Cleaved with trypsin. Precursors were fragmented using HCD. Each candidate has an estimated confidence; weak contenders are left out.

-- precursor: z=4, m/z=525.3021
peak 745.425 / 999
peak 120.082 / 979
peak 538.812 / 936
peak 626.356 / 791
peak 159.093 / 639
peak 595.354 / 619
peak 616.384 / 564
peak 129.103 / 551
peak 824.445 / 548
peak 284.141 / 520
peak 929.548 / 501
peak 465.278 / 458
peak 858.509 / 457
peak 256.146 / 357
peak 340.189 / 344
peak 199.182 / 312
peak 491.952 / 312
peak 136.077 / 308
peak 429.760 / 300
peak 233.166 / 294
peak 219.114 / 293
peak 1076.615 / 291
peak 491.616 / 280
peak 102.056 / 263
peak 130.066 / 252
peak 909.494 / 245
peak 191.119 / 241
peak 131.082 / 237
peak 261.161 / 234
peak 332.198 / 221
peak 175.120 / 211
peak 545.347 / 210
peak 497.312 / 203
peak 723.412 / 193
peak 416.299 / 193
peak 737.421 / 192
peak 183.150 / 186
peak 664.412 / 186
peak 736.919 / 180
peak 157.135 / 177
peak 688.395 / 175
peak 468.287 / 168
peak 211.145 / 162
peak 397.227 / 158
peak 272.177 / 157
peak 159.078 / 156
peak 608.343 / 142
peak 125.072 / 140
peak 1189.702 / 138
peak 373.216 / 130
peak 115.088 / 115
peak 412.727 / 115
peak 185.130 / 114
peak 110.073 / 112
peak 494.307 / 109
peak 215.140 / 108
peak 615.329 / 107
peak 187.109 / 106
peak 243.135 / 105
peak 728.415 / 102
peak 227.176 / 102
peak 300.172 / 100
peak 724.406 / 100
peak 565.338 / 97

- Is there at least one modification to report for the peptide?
  No, none.

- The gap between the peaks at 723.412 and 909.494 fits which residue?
  Here the gap is 186.082, a match for tryptophan (W) with its residue mass of 186.079.

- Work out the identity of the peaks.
  102.06: imm. E, 120.08: imm. F, 131.08: a(2), 157.14: int. AI-CO, 159.08: b(2), 159.09: imm. W, 175.12: y(1), 183.15: int. PL-CO, 185.13: int. AI, 191.12: int. FA-CO, 211.15: int. PL, 215.14: int. LE-CO, 219.11: int. FA, 233.17: int. LF-CO, 243.14: int. LE, 256.15: int. PW-CO, 261.16: int. LF, 272.18: int. WL-CO, 284.14: int. PW, 300.17: int. WL, 332.20: int. LFA, 340.19: int. PLE, 373.22: y(6)++, 397.23: int. PWL, 416.30: y(3), 429.76: y(7)++, 465.28: y(8)++, 468.29: int. KPLE, 491.62: y(12)+++, 491.95: y(12)+++ iso1, 497.31: b(5), 538.81: y(9)++, 545.35: y(4), 595.35: y(10)++, 608.34: b(6)-H2O, 615.33: int. PWLFA, 616.38: y(5), 626.36: b(6), 688.40: y(11)++, 723.41: b(7), 728.42: y(12)-NH3++, 736.92: y(12)++, 737.42: y(12)++ iso1, 745.43: y(6), 858.51: y(7), 909.49: b(8), 929.55: y(8), 1076.62: y(9), 1189.70: y(10)

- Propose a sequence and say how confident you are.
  {"SAKPLEPWLFAIEAEKLR": "confident, 99%"}

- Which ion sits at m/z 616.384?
  m/z: 616.384 | Ion: y(5) | Description: the last 5 residues (AEKLR), charge 1+

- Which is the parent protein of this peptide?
  Nuclear exosome regulator NRDE2 (NRDE2, Q9H7Z3), residues 1027 to 1044.